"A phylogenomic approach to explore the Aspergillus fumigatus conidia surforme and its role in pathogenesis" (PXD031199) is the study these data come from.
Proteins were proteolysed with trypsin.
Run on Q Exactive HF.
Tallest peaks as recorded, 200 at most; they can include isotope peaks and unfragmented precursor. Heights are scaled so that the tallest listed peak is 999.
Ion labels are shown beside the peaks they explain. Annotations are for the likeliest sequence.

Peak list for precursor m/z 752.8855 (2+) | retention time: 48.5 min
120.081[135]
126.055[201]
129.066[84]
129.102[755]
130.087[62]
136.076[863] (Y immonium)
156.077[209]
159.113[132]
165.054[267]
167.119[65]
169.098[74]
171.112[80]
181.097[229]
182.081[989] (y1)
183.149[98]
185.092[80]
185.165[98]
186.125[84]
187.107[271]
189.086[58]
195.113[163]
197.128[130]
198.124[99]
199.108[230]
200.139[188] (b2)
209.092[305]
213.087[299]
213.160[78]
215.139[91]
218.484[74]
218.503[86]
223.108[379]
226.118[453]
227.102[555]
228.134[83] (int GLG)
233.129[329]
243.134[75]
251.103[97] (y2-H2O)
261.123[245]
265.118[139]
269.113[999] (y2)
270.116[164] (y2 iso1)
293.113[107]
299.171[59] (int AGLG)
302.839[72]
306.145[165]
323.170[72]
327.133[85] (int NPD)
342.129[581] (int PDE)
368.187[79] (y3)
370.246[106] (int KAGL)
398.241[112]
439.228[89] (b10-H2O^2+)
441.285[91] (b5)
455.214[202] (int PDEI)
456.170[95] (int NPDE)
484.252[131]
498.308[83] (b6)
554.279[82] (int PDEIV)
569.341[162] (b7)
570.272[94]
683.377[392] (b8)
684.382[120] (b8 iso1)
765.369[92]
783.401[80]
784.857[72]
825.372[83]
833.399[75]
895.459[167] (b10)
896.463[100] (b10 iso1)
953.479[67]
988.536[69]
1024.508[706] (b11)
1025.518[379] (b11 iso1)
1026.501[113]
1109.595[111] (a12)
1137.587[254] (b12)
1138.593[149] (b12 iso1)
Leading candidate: AKAGLGANPDEIVSY
Probability: 0.99
Also possible: none in contention
Mods: none
Intensity explained: 48%
Peptide ends: one end was not made by the enzyme
Residues the ladder does not order: A1-K2, A3-L5, P9-D10